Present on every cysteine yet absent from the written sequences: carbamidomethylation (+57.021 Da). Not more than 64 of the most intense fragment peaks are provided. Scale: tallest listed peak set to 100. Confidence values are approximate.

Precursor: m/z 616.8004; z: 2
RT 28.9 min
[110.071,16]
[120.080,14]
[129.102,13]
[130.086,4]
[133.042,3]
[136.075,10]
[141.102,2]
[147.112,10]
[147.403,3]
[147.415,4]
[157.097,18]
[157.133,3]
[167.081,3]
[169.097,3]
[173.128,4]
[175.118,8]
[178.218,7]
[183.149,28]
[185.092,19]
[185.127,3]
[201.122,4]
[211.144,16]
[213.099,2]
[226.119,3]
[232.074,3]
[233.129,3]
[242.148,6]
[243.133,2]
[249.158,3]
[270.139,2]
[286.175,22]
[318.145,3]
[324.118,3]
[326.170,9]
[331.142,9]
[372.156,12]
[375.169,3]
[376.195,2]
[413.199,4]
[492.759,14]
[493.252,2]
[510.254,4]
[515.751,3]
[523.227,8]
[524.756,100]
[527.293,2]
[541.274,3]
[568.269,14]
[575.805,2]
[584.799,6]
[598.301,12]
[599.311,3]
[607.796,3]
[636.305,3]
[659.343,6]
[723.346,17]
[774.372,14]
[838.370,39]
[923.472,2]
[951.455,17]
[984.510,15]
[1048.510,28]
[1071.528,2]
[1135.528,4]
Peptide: PSPLDSIM[Oxidation]SNR
Probability correct: 99%
Mods: oxidation on M8
Elemental formula: C50H85N15O19S
Monoisotopic mass: 1231.5867 Da
Error: -0.4 ppm
Intensity explained: 68%
Bond coverage: 9 of 10
Precursor neutral mass: 1231.586 Da
Order taken from the database: S9-N10
Fragment assignments: 157.097 (a_2) | 167.081 (b_2-H2O) | 173.128 (internal-SI-CO) | 175.118 (y_1) | 183.149 (internal-PL-CO) | 185.092 (b_2) | 201.122 (internal-SI) | 211.144 (internal-PL) | 326.170 (internal-PLD) | 376.195 (y_3) | 413.199 (internal-SPLD) | 492.759 (y_9-CH4SO^2) | 493.252 (y_9-CH4SO^2 iso1) | 510.254 (b_5) | 515.751 (y_9-H2O^2) | 523.227 (y_4) | 524.756 (y_9^2) | 568.269 (y_10^2) | 584.799 (parent-CH4SO^2) | 607.796 (parent-H2O^2) | 636.305 (y_5) | 659.343 (y_6-CH4SO) | 723.346 (y_6) | 774.372 (y_7-CH4SO) | 838.370 (y_7) | 951.455 (y_8) | 984.510 (y_9-CH4SO) | 1048.510 (y_9) | 1071.528 (y_10-CH4SO) | 1135.528 (y_10)

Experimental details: Sample conditions: run type: standard; material: synthetic tryptic peptide pool. Peptides were fragmented with HCD and the spectra were recorded on Orbitrap Fusion ETD. Material: synthetic peptides.